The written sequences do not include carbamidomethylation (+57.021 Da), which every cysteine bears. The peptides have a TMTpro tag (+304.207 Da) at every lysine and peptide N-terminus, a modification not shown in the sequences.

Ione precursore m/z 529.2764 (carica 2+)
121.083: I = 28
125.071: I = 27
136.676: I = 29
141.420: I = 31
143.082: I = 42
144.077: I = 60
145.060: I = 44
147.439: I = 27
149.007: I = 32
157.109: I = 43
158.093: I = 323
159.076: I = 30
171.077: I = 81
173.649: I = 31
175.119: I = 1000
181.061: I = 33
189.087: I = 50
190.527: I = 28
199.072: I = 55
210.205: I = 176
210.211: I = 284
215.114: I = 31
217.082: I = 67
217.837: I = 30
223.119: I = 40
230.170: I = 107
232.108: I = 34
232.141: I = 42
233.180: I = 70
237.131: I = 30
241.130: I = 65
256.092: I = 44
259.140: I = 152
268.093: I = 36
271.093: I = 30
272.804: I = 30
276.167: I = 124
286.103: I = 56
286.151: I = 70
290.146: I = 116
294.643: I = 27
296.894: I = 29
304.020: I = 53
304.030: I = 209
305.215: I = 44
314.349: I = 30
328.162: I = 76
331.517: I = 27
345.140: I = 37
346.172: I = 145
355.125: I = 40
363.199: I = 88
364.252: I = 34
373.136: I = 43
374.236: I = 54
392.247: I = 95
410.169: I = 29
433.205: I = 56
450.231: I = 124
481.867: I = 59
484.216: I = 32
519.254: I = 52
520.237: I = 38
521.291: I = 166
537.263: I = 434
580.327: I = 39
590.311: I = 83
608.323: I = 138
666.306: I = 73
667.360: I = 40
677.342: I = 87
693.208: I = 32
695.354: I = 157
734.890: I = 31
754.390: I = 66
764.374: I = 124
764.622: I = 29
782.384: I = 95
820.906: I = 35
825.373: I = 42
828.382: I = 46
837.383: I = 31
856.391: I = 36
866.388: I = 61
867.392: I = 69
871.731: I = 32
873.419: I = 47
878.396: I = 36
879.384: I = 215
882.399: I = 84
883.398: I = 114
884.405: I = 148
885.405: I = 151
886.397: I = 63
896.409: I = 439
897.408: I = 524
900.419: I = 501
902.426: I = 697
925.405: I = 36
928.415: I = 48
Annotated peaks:
y1 +R 175.119
y2 +T 276.167
y3 +S 363.199
y4 +S 450.231
y5 +S 537.263
y6 +E 666.306
b1 +S 392.247
b2 +E 521.291
b3 +S 608.323
b4 +S 695.354
b5 +S 782.384
y1-H2O 157.109
y1-NH3 158.093
y2-NH3 259.140
y3-NH3 346.172
y4-NH3 433.205
y5-H2O 519.254
y5-NH3 520.237
b3-H2O 590.311
b4-H2O 677.342
b5-H2O 764.374
a1 364.252
a3 580.327
a4 667.360
a5 754.390
whole tag 305.215
Interpretation: SESSSTR (prob. 99%)
Monoisotopic mass: 1056.5372 Da; Precursor mass error: +1.0 ppm; Explained intensity: 38%; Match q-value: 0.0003; Observed mass: 1056.538 Da; Order not shown by the fragments: none

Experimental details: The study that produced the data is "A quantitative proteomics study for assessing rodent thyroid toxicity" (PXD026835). The sample was obtained from Rattus norvegicus. Experimental condition: strain: Wistar (RjHan:WI), male; material: liver; fraction: 2. The proteins underwent trypsin digestion. The fragmentation method was HCD, and the measurements were made on Q Exactive HF.